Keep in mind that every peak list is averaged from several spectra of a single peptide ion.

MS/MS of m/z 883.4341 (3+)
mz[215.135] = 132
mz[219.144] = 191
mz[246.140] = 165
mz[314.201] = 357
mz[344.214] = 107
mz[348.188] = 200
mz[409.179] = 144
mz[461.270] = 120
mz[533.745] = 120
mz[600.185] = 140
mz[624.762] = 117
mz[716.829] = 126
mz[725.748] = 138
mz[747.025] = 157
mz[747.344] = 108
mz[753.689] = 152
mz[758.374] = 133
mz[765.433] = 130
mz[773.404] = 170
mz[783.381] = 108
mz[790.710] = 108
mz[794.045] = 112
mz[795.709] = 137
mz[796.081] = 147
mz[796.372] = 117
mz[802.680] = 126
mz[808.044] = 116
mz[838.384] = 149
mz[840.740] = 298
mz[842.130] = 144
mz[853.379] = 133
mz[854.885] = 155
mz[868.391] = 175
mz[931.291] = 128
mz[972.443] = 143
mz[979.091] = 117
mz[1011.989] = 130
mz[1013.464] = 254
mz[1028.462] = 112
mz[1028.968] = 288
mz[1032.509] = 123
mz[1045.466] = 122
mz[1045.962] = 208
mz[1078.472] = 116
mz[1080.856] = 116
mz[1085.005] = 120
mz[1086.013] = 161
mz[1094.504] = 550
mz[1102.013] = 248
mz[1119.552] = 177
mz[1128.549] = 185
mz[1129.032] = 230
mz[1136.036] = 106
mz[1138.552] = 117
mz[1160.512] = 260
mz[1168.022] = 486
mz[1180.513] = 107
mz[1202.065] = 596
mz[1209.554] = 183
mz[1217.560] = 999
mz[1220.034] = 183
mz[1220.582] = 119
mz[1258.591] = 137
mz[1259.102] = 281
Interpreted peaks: 1217.560 -> y21++, 1202.065 -> b21++, 1094.504 -> y19++, 1168.022 -> y20++, 314.201 -> b3, 1259.102 -> b22++ isotope, 1045.962 -> y18++, 348.188 -> int. SFL, 246.140 -> y2, 972.443 -> y17-H2O++, 1258.591 -> b22++, 215.135 -> b2, 1011.989 -> b18-NH3++, 461.270 -> b4, 1085.005 -> b19++
Possible identities:
#1 TIVFPEDIHGIDKPQSDFESFLN (90%)
Formula: C121H178N28O39
Calculated mass: 2647.2806 Da
Intensity explained: 38%
Order not shown by the fragments: T1-I2, E6-E19, S20-F21

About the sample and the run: Organism(s): Zea mays. The fragments were produced by CID.